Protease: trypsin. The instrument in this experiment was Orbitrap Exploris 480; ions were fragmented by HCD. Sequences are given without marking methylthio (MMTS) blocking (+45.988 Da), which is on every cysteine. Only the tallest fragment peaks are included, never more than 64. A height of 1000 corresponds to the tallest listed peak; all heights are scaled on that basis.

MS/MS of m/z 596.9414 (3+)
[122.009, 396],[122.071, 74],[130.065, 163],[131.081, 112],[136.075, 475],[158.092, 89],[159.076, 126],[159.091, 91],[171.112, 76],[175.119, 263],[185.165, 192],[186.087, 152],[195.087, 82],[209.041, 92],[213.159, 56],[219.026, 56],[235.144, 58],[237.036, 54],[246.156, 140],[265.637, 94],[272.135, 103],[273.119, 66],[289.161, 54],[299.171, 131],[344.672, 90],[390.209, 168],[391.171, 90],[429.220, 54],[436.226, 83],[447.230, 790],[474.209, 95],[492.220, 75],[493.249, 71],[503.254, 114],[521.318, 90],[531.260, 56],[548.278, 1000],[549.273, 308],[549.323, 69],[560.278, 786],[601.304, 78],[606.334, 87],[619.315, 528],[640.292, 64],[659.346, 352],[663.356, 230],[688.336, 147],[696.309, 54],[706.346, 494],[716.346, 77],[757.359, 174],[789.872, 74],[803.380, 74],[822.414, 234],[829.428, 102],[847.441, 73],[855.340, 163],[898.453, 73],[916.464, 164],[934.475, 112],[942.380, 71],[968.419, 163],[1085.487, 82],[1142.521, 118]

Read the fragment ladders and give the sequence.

The uncharged mass of the precursor at m/z 596.9414 (3+) is 1787.802 Da.

y-ion ladder, read starting at the C-terminus, from H2O plus a proton (19.018):
y1 175.119: +156.101 = R
y2 289.161: +114.042 = N
y3 390.209: +101.048 = T
y4 447.230: +57.021 = G
y5 548.278: +101.048 = T
y6 619.315: +71.037 = A
y7 706.346: +87.031 = S
y8 855.340: +148.994 = C(+45.99)
y9 942.380: +87.040 = S
Last y -> MH+ (whole peptide): 846.43 = a gap, not read here

b ladder as read from the N-terminus, with a proton (1.007) as the base:
b2 171.112: +170.105 = a gap, perhaps A + V, or G + L/I
b3 299.171: +128.059 = Q
b 606.334: +307.163 = a gap, not read here
b 663.356: +57.022 = G
b 847.441: +184.085 = a gap, perhaps P + S
b 934.475: +87.034 = S

That gives [170.105]Q[307.163]G[184.085]SCSATGTNR; these steps do not settle the rest.

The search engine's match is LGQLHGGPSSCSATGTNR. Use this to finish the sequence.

LG weighs 170.106, for the gap of 170.105.
LHG weighs 307.164, for the gap of 307.163.
PS weighs 184.085, for the gap of 184.085.
Calculated mass 1787.804 Da; observed 1787.802 Da.

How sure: 99%
Peak labels: 175.119 y_1; 289.161 y_2; 390.209 y_3; 447.230 y_4; 548.278 y_5; 619.315 y_6; 706.346 y_7; 855.340 y_8; 942.380 y_9; 171.112 b_2; 299.171 b_3; 606.334 b_6; 663.356 b_7; 847.441 b_9; 934.475 b_10; 158.092 y_1-NH3; 272.135 y_2-NH3; 429.220 y_4-H2O; 265.637 y_5-H2O(2+); 601.304 y_6-H2O; 688.336 y_7-H2O; 344.672 y_7-H2O(2+); 829.428 b_9-H2O; 916.464 b_10-H2O; 131.081 int. SA-CO; 159.076 int. SA; 186.087 int. GQ; 195.087 int. HG; 209.041 int. SC-CO; 219.026 int. SC-H2O; 237.036 int. SC; 273.119 int. GTN; 436.226 int. GQLH